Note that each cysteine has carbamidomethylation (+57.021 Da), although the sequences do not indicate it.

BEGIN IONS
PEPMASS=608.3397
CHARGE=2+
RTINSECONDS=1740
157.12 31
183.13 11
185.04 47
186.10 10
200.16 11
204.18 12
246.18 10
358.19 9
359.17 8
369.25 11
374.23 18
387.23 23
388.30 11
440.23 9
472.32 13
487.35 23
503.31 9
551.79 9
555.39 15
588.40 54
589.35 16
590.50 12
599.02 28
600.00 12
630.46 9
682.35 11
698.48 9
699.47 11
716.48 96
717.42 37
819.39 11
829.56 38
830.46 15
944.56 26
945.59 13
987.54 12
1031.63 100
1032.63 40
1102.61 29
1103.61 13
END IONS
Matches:
- LASDIQTLQAR (prob. 0.99)
Elemental formula: C51H90N16O18 | Mass error: +2.4 ppm | Intensity explained: 77% | Bond coverage: 9 of 10 | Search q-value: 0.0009 | Observed mass: 1214.665 Da
Annotated peaks: a2 or y1-18 at 157.12; b2 at 185.04; y2 at 246.18; b4-18 at 369.25; y3 at 374.23; b4 at 387.23; a5 at 472.32; y4 at 487.35; y10^2 at 551.79; y5 at 588.40; y5+i at 589.35; y6-18 at 698.48; y6-17 at 699.47; y6 at 716.48; y6+i at 717.42; y7 at 829.56; y7+i at 830.46; y8 at 944.56; y8+i at 945.59; y9 at 1031.63; y9+i at 1032.63; y10 at 1102.61; y10+i at 1103.61

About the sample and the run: Experimental condition: organism: enrichment culture (Acetobacterium wieringae and Comamonas sp.); material: cells; medium: H2/bicarbonate minimal medium; treatment: isoprene; time: 10 days. The digest was prepared with trypsin. MS instrument: Orbitrap Fusion Lumos | fragmentation: HCD. MS2 resolution: low (0.5 m/z tolerance).